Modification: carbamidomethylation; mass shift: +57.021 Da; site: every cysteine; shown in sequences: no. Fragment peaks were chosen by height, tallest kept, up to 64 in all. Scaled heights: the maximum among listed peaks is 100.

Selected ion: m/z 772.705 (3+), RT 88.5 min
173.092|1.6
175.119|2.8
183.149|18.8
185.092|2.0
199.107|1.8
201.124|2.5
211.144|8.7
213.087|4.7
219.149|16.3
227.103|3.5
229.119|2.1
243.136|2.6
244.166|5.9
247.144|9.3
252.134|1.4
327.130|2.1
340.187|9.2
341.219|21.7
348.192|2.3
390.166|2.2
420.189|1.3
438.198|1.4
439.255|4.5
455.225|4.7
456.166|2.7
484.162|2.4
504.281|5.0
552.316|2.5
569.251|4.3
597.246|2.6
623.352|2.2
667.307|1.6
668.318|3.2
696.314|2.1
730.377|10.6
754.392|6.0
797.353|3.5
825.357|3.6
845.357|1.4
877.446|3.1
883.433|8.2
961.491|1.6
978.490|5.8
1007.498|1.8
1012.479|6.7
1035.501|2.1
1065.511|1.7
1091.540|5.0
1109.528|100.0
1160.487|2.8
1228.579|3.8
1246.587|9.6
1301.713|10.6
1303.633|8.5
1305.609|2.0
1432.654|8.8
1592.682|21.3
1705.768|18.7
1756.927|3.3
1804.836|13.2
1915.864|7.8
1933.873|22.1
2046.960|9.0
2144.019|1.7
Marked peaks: b2 at 173.092, y1 at 175.119, internal PI-CO at 183.149, internal TP at 199.107, internal EV-CO at 201.124, internal PI at 211.144, internal PE at 227.103, internal EV at 229.119, internal IE at 243.136, b3-H2O at 252.134, internal PIE at 340.187, internal PIEV at 439.255, internal CEGH at 484.162, y4 at 552.316, y5 at 623.352, y6 at 754.392, y7 at 883.433, y8 at 1012.479, y9 at 1109.528, y10-H2O at 1228.579, y10 at 1246.587, y12 at 1432.654, y13 at 1592.682, y14 at 1705.768, y15 at 1804.836, y16-H2O at 1915.864, y16 at 1933.873, y17 at 2046.960, y18 at 2144.019
Top candidate: ATPIEVLCEGHPEEMATYLR
Conf.: 0.99
Alternatives: -
Modified residues: only the fixed ones; Chemical formula: C100H158N26O33S2; Calculated mass: 2315.0926 Da; Intensity explained: 65%; Backbone bonds with an ion: 15 of 19; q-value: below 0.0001; Precursor neutral mass: 2315.093 Da
Likely interfering peptide: FVTPDPDNKPLITFPEYPPK (3+), giving y2 at 244.166, b2 at 247.144, y3 at 341.219, b3 at 348.192, y4 at 504.281, y6 at 730.377, y7 at 877.446, y8 at 978.490, y11 at 1301.713

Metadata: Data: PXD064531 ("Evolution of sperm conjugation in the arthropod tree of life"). Sample conditions: organism: Cuerna striata; material: spermatostyles (pooled from several males); extract: SDS-PAGE gel slice, in-gel tryptic digest; fraction: gel slice 3. Proteins were proteolysed with trypsin. Instrument of acquisition: Orbitrap Fusion Lumos.